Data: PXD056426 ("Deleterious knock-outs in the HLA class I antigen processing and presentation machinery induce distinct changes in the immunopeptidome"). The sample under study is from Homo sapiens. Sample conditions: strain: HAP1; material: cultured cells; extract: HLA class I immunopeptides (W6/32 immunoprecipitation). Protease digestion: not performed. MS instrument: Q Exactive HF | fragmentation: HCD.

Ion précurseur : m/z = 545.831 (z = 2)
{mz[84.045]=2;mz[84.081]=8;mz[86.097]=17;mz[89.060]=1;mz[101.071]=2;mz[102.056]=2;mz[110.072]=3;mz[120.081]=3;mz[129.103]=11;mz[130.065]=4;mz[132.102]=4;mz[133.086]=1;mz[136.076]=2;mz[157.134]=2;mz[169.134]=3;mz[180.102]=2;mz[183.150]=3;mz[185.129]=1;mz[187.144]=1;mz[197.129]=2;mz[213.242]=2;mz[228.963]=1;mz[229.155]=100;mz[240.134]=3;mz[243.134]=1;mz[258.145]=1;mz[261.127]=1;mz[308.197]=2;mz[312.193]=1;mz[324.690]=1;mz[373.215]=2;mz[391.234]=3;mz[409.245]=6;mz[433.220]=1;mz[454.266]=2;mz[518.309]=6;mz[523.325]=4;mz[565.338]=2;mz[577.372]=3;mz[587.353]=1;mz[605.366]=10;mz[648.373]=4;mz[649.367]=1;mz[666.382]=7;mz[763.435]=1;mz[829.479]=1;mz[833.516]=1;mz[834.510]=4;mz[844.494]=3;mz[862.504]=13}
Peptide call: KEPPLTPVPL, 99%
Mods: none | Elemental formula: C52H87N11O14 | Matched intensity: 75% | Backbone bonds with an ion: 6 of 9 | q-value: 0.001 | Organism: Homo sapiens
Peak labels:
mz,ion
84.045,immonium E-H2O
84.081,immonium K-NH3
86.097,immonium L/I
102.056,immonium E
132.102,y1
169.134,int(PV-CO)
197.129,int(PV)
229.155,y2
240.134,b2-H2O
258.145,b2
308.197,int(PPL)
312.193,int(PLT)
324.690,b6-H2O 2+
373.215,b7-H2O 2+
409.245,int(PPLT)
565.338,b5
605.366,int(PPLTPV)
648.373,b6-H2O
666.382,b6
763.435,b7
833.516,y8
834.510,a8
844.494,b8-H2O
862.504,b8